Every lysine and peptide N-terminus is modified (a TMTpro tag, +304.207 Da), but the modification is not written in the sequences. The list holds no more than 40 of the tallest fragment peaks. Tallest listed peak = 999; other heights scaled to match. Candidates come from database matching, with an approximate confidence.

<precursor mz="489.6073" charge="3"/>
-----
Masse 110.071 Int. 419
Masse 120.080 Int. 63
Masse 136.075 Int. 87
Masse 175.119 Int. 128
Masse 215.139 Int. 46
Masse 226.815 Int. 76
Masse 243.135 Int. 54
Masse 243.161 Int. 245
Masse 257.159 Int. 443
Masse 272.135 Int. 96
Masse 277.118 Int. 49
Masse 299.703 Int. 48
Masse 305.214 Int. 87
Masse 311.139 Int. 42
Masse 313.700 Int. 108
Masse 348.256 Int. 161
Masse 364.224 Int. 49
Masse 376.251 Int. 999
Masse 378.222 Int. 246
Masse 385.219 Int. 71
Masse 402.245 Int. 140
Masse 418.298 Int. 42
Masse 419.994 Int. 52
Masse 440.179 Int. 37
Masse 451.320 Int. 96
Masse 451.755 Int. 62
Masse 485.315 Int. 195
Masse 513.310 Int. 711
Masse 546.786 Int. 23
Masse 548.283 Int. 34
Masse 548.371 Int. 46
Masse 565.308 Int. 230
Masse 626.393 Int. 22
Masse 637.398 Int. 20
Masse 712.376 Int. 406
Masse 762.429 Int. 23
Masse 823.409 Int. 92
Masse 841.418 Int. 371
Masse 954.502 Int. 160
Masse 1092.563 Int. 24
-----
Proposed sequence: AHLEFYLNR, 99%
Chemical formula: C62[13C]7H104N16[15N]2O17 | Theoretical neutral mass: 1465.8002 Da | Precursor error: -0.1 ppm | Protein match: TPM domain-containing protein (Bd1209, Q6MNN5) | Residues: 115-123 | Organism: Bdellovibrio bacteriovorus | Precursor neutral mass: 1465.800 Da | Residues the ladder does not order: L7-N8
Annotated peaks: {"b1": 376.25, "b2": 513.31, "b2++": 257.16, "imm H": 110.07, "y5": 712.38, "y6": 841.42, "b4++": 378.22, "y4": 565.31, "a2": 485.32, "a1": 348.26, "y7": 954.50, "y3": 402.25, "y1": 175.12, "b3++": 313.70, "y2-NH3": 272.14, "y6-H2O": 823.41, "imm Y": 136.08, "cleaved tag": 305.21, "y3-NH3": 385.22, "imm F": 120.08, "b5++": 451.76, "internal LE": 243.14, "internal EF": 277.12, "internal LE-CO": 215.14, "internal FY": 311.14, "internal EFY": 440.18, "y4-NH3": 548.28, "b3": 626.39}

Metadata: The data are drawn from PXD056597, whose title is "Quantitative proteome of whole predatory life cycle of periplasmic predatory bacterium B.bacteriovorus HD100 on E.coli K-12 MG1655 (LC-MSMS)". Sampled organism(s): Bdellovibrio bacteriovorus HD100. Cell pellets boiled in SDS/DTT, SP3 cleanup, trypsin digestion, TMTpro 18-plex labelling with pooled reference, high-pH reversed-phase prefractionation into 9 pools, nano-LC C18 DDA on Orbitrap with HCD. Recorded for this sample: strain: HD100 and K-12 MG1655; material: cell pellet; genotype: wild type; medium: Ca/HEPES buffer. The proteins underwent trypsin digestion. For these measurements the instrument was Orbitrap Fusion Lumos.